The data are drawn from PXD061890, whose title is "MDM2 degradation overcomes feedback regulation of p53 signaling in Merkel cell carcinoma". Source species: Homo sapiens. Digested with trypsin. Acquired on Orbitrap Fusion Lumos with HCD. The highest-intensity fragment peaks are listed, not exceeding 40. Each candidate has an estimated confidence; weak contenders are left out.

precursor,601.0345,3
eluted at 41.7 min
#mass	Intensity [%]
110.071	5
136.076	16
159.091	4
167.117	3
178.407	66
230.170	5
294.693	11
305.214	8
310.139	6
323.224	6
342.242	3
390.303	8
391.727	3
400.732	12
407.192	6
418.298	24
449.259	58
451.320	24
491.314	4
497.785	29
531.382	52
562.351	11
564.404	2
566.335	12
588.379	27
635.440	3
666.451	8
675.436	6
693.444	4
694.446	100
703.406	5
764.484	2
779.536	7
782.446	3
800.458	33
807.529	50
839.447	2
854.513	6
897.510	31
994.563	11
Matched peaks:
y1 451.320
y2 588.379
y2^2 294.693
y3 703.406
y4 800.458
y4^2 400.732
y5 897.510
y5^2 449.259
y6 994.563
y6^2 497.785
b1 418.298
b2 531.382
b3 694.446
b4 807.529
y4-18 782.446
y4-18^2 391.727
a1 390.303
a3 666.451
a4 779.536
PPD internal 310.139
PPPD internal 407.192
imm. H 110.071
imm. Y 136.076
cleaved tag 305.214
Peptide candidates: {"[+304.2071]-IIYIPPPDHK[+304.2071]": "very strong"}
Mods: a TMTpro tag on the N-terminus and a TMTpro tag on K10
Mass error: +1.2 ppm
Matched intensity: 79%
Cleavages seen: 9 of 9
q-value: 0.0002
Protein match: ATPase family gene 2 protein homolog B (AFG2B, Q9BVQ7)
Neutral mass: 1800.082 Da
Order taken from the database: none